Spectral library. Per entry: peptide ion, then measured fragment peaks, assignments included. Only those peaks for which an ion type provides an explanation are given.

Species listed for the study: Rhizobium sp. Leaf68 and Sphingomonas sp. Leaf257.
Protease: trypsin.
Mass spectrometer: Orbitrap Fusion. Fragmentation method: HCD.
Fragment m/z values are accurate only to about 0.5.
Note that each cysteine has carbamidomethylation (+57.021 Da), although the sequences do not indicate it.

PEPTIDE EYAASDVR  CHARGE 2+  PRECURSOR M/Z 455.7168
1) 136.1; 16 (imm Y)
2) 158.1; 2 (y1-NH3)
3) 175.1; 12 (y1)
4) 257.1; 4 (y2-NH3)
5) 265.1; 36 (a2)
6) 274.2; 100 (y2)
7) 293.1; 7 (b2)
8) 346.1; 18 (b3-H2O)
9) 389.2; 10 (y3)
10) 390.3; 2 (y3+i)
11) 476.2; 37 (y4)
12) 477.2; 3 (y4+i)
13) 529.3; 4 (y5-H2O)
14) 547.3; 38 (y5)
15) 548.3; 4 (y5+i)
16) 600.3; 2 (y6-H2O)
17) 618.3; 42 (y6)
P(correct): 99%

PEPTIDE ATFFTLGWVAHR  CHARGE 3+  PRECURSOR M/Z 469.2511
1) 120.1; 100 (imm F)
2) 145.1; 32 (a2)
3) 155.1; 5 (b2-H2O)
4) 159.0; 16 (imm W)
5) 173.0; 23 (b2)
6) 175.1; 22 (y1)
7) 295.1; 20 (y2-NH3)
8) 302.2; 7 (b3-H2O)
9) 312.2; 13 (y2)
10) 334.8; 7 (y5^2)
11) 363.3; 15 (y6^2)
12) 383.2; 43 (y3)
13) 384.4; 5 (y3+i)
14) 419.6; 16 (y7^2)
15) 482.3; 43 (y4)
16) 534.7; 7 (y9-H2O^2)
17) 543.7; 11 (y9^2)
18) 668.4; 25 (y5)
19) 669.3; 6 (y5+i)
20) 725.4; 85 (y6)
21) 726.4; 21 (y6+i)
22) 838.6; 31 (y7)
23) 839.6; 6 (y7+i)
24) 939.6; 25 (y8)
25) 940.5; 7 (y8+i)
P(correct): 99%

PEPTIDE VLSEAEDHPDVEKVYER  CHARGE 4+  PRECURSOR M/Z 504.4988
1) 175.1; 14 (y1)
2) 185.2; 74 (a2)
3) 213.1; 19 (b2)
4) 347.8; 10 (y5^2)
5) 461.8; 9 (y7^2)
6) 467.3; 26 (y3)
7) 529.7; 20 (y13^3)
8) 566.3; 29 (y4)
9) 567.7; 25 (y9^2)
10) 601.9; 27 (y15^3)
11) 611.3; 26 (b6-H2O)
12) 627.6; 15 (y10-H2O^2)
13) 636.5; 38 (y10^2)
14) 693.8; 14 (y11^2)
15) 694.4; 21 (y5)
16) 758.4; 11 (y12^2)
17) 785.0; 11 (y13-H2O^2)
18) 794.1; 100 (y13^2)
19) 858.7; 13 (y14^2)
20) 902.2; 21 (y15^2)
21) 1134.6; 15 (y9)
22) 1135.6; 10 (y9+i)
P(correct): 99%